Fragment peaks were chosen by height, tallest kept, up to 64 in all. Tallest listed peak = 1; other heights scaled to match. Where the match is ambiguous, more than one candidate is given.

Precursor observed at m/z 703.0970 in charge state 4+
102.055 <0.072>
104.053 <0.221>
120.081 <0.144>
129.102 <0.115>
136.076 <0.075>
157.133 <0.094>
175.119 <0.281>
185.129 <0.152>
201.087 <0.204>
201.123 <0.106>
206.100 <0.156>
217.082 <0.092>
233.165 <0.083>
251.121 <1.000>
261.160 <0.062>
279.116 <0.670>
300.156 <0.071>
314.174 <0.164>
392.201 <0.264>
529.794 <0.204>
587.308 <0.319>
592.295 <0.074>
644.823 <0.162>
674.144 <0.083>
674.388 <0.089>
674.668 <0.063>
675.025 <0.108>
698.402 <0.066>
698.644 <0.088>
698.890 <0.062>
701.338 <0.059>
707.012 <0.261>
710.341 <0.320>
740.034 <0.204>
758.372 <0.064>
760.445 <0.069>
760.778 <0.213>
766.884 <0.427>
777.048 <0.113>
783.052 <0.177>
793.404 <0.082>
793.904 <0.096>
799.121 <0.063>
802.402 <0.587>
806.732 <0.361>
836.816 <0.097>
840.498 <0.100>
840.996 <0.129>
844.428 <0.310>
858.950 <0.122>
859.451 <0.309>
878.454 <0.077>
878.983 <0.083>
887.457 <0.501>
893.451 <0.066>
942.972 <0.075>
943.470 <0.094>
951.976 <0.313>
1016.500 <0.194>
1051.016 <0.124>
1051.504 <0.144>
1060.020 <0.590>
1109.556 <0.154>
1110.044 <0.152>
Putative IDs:
1) MFLAEVSEEGLALMDDQTAREAARR [confident, 99%]
Modifications: none
Formula: C117H193N35O41S2
Matched intensity: 80%
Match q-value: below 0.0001
From protein: Uncharacterized protein (Amuc_1129, B2UR70)
Residues: 204-228
Species: Akkermansia muciniphila
Order taken from the database: Q17-R24
Labelled peaks:
m/z 175.119: y1 +R
m/z 529.794: y9 2+
m/z 587.308: y10 2+ +D
m/z 644.823: y11 2+ +D
m/z 710.341: y12 2+ +M
m/z 766.884: y13 2+ +L
m/z 802.402: y14 2+ +A
m/z 858.950: y15 2+ +L
m/z 887.457: y16 2+ +G
m/z 951.976: y17 2+ +E
m/z 1016.500: y18 2+ +E
m/z 1060.020: y19 2+ +S
m/z 707.012: y19 3+
m/z 1109.556: y20 2+ +V
m/z 740.034: y20 3+
m/z 783.052: y21 3+ +E
m/z 806.732: y22 3+ +A
m/z 844.428: y23 3+ +L
m/z 893.451: y24 3+ +F
m/z 279.116: b2 +MF
m/z 392.201: b3 +L
m/z 701.338: y12-H2O 2+
m/z 758.372: y13-NH3 2+
m/z 793.404: y14-H2O 2+
m/z 878.454: y16-H2O 2+
m/z 942.972: y17-H2O 2+
m/z 943.470: y17-NH3 2+
m/z 1051.016: y19-H2O 2+
m/z 1051.504: y19-NH3 2+
m/z 251.121: a2
m/z 157.133: internal-LA-CO
m/z 185.129: internal-LA
m/z 201.087: internal-AE
m/z 217.082: internal-SE
m/z 233.165: internal-FL-CO
m/z 261.160: internal-FL
m/z 300.156: internal-AEV
m/z 314.174: internal-LAE
m/z 102.055: imm(E)
m/z 104.053: imm(M)
m/z 120.081: imm(F)
m/z 793.904: y14-H2O 2+ 13C

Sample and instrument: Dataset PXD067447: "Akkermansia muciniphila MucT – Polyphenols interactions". Organism: Akkermansia muciniphila ATCC BAA-835. Conditions of this sample: strain: MucT (ATCC BAA-835); material: cells; medium: basal medium; treatment: vehicle control; time: 12 h. Protease for the digest: trypsin. Measured on Orbitrap Exploris 480 (HCD).